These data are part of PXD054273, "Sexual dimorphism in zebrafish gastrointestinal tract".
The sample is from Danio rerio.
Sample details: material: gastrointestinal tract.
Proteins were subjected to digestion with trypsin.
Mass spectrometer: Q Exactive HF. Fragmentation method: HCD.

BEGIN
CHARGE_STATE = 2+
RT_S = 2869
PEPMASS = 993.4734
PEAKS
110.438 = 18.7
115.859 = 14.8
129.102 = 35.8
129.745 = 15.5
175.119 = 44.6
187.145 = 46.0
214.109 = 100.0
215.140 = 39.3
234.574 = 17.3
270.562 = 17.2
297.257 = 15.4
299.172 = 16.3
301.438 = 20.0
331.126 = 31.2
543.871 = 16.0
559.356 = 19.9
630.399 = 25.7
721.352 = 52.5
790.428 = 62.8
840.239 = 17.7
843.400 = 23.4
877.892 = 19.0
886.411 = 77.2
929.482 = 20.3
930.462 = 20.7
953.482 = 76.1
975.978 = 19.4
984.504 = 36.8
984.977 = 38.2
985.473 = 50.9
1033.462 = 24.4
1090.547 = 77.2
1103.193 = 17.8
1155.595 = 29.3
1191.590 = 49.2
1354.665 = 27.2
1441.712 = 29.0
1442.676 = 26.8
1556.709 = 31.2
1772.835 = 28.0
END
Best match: TLSQDSYTHYC[Carbamidomethyl]AGTLIR
Certainty: 0.99
Calculated monoisotopic mass: 1984.9313 Da | Organism: Danio rerio | Precursor neutral mass: 1984.932 Da | Order not shown by the fragments: T1-L2, S3-Q4, G13-I16
Peak annotations:
* 175.119 = y1 +R
* 559.356 = y5
* 630.399 = y6 +A
* 790.428 = y7 +C[Carbamidomethyl]
* 953.482 = y8 +Y
* 1090.547 = y9 +H
* 1191.590 = y10 +T
* 1354.665 = y11 +Y
* 1441.712 = y12 +S
* 721.352 = y12^2+
* 1556.709 = y13 +D
* 886.411 = y15^2+ +SQ
* 215.140 = b2 +TL
* 1033.462 = b9
* 877.892 = y15-NH3^2+
* 187.145 = a2
* 984.977 = precursor-NH3^2+
* 331.126 = internal SQD
* 985.473 = precursor-NH3^2+ isotope